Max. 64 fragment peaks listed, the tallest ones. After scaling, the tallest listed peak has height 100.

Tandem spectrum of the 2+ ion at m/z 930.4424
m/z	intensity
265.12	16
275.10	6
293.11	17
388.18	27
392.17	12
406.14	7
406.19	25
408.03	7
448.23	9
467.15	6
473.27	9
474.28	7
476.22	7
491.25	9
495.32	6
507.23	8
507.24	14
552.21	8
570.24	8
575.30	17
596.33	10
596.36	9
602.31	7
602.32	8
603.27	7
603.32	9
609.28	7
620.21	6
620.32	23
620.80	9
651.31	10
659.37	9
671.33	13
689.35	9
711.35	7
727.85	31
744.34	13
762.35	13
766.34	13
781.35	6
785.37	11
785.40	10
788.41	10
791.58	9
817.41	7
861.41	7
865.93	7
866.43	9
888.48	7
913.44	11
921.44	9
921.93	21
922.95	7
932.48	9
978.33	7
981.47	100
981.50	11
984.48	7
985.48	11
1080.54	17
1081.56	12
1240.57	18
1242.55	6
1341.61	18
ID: EYILTC(cam)VPEC(cam)THPLK (very likely, 90%)
Mods: carbamidomethylation on C6 and carbamidomethylation on C10
Chemical formula: C82H130N20O25S2
Precursor error: -13.7 ppm
Intensity explained: 48%
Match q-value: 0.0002
Precursor neutral mass: 1858.870 Da
Residues whose order the peaks leave open: P8-K15
Annotation:
981.47 y8
727.85 y12++
388.18 b3-H2O
406.19 b3
620.32 b5
921.93 precursor-NH3++
1341.61 y11
1240.57 y10
1080.54 y9
293.11 b2
265.12 a2
762.35 b6-H2O
866.43 y14++ isotope
921.44 precursor-H2O++
602.32 b5-H2O
861.41 b7-H2O
865.93 y14++
275.10 b2-H2O

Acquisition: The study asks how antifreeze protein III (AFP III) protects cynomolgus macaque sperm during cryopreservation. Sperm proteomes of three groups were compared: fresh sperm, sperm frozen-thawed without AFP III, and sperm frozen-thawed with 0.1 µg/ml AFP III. The sample: organism: Macaca fascicularis; material: sperm. The proteins had been digested by trypsin. What were the spectra measured on? timsTOF Pro.